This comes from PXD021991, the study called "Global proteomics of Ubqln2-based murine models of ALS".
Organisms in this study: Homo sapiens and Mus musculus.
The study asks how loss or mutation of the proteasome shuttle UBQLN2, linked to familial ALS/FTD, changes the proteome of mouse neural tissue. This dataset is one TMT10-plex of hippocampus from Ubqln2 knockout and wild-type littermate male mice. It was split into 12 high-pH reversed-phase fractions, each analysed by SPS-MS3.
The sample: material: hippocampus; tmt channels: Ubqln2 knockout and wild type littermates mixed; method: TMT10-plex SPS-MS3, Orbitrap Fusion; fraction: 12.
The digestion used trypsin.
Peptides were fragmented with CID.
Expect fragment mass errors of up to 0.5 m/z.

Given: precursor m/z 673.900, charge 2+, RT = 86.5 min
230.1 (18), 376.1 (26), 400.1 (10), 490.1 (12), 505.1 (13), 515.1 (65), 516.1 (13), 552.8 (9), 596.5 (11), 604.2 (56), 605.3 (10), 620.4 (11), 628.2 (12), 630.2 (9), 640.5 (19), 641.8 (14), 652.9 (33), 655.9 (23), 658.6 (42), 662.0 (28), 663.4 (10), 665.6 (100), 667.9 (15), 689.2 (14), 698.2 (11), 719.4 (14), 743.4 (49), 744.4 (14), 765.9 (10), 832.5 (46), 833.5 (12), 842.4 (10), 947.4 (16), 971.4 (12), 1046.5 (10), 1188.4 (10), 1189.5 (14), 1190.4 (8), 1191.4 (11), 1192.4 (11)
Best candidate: (tmt)-AVDIDVEK(tmt)
Confidence: almost certain, 99%
Next best: nothing close
Modified residues: a TMT 6/10/11-plex tag on the N-terminus and a TMT 6/10/11-plex tag on K8 | Molecular formula: C54[13C]8H105N11[15N]2O19 | Calculated mass: 1345.7859 Da | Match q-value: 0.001 | Precursor neutral mass: 1345.785 Da | Residues whose order the peaks leave open: none
Peaks accounted for:
376.1: y_1
400.1: b_2
505.1: y_2
515.1: b_3
516.1: b_3 isotope
604.2: y_3
605.3: y_3 isotope
628.2: b_4
665.6: prec-NH3++
719.4: y_4
743.4: b_5
744.4: b_5 isotope
832.5: y_5
833.5: y_5 isotope
842.4: b_6
947.4: y_6
971.4: b_7
1046.5: y_7